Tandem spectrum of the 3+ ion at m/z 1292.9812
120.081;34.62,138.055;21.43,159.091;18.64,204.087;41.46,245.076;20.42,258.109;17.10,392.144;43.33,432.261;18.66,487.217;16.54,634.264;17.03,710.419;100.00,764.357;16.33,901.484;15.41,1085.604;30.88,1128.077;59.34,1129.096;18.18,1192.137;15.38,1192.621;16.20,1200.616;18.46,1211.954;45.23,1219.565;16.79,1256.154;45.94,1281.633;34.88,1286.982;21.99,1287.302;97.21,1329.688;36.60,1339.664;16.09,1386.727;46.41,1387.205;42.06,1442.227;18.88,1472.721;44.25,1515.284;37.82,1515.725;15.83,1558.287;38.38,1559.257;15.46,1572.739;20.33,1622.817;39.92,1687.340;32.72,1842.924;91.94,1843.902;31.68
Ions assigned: 432.26 (y3 +WVK), 901.48 (y7), 1085.60 (y9 +LA), 1200.62 (y10 +D), 1572.74 (y13 +QED), 1128.08 (y20 2+), 1192.14 (y21 2+ +K), 1256.15 (y23 2+ +GA), 1329.69 (y24 2+ +F), 1558.29 (y28 2+), 245.08 (b2 +ED), 392.14 (b3 +F), 634.26 (b5 +LE), 1219.57 (b10), 1281.63 (b23 2+), 487.22 (b4-H2O), 1286.98 (p-H2O 3+), 1287.30 (p-NH3 3+), 258.11 (EQ internal), 120.08 (F immonium), 159.09 (W immonium)
Top hit: EDFLEQSEQLFGAKPVSLTGKQEDDLANINQWVK - good, 90%
PTMs: none | Chemical formula: C172H266N44O58 | Calculated monoisotopic mass: 3875.9218 Da | Precursor error: +0.0 ppm | Intensity explained: 48% | From protein: Alpha-2-antiplasmin (SERPINF2, P08697) | Organism: Homo sapiens | Observed mass: 3875.922 Da | Order not fixed by the main ion series: E1-D2, L4-E5, S7-L10, G12-A13, P15-K21, Q22-E23, L26-A27, N28-Q31, W32-K34

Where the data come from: Taxon: Homo sapiens. The sample was digested using trypsin. Frag. method: HCD.